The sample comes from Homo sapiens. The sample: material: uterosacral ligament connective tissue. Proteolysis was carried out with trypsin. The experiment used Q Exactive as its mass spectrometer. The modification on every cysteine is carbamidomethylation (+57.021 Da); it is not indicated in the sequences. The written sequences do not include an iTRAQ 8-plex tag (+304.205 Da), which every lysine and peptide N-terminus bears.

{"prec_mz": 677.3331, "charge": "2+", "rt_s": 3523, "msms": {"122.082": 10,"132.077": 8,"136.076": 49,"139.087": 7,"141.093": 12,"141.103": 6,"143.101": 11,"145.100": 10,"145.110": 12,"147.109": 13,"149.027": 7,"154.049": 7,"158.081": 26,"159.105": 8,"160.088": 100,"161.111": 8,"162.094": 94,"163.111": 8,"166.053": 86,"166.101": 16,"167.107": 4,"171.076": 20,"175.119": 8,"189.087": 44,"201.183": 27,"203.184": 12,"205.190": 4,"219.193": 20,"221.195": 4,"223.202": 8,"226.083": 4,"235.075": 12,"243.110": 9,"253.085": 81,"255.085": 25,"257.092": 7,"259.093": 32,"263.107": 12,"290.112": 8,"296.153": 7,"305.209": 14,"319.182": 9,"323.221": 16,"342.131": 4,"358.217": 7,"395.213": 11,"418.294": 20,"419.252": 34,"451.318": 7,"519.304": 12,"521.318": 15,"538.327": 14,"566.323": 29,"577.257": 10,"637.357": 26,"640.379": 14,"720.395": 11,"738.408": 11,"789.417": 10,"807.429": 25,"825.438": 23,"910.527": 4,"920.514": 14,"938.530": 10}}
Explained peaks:
y1+ +M[+15.9949]	166.05
y2+ +S	253.09
b1+ +N	419.25
b2+ +F	566.32
b3+ +A	637.36
b4+ +T	738.41
b5+ +S	825.44
b6+ +L	938.53
y2-CH4SO+	189.09
y2-H2O+	235.08
b4-H2O+	720.40
b5-H2O+	807.43
b6-H2O+	920.51
a2+	538.33
a6+	910.53
imm(Y)	136.08
Rank 1: NFATSLYSM[+15.9949] 0.99
PTMs: oxidation on M9 | Elemental formula: C53[13C]7H92N13[15N]O19S | Calculated monoisotopic mass: 1352.6589 Da | Error: -5.4 ppm | Matched intensity: 40% | Cleavages seen: 8 of 8 | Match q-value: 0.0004 | Organism: Homo sapiens | Measured neutral mass: 1352.652 Da | Specificity: one end was not made by the enzyme | Stretches of unproven order: none